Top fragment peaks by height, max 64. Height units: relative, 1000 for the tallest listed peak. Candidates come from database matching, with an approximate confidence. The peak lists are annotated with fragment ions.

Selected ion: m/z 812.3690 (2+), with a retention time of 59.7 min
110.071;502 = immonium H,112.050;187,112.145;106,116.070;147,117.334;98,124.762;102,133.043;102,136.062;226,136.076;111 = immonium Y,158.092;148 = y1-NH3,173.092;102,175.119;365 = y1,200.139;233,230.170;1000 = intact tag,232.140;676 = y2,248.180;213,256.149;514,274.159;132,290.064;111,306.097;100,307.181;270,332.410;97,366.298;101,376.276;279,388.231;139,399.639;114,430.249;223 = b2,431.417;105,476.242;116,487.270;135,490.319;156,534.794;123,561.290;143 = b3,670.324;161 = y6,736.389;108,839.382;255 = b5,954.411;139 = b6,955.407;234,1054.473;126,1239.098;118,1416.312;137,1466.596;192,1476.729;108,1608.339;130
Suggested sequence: (tmt)-AEMYDDVHSDGR, secure
Modified residues: a TMT 6/10/11-plex tag on the N-terminus
Elemental formula: C64[13C]4H103N18[15N]O25S
Calculated monoisotopic mass: 1622.7198 Da
Mass error: +2.3 ppm
Explained intensity: 42%
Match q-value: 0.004
Precursor neutral mass: 1622.723 Da
Residues whose order the peaks leave open: A1-E2, Y4-D5, V7-D10

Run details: Sample: Homo sapiens. Experimental condition: strain: MIA PaCa-2; material: cells. The sample was digested using trypsin. MS used: Q Exactive.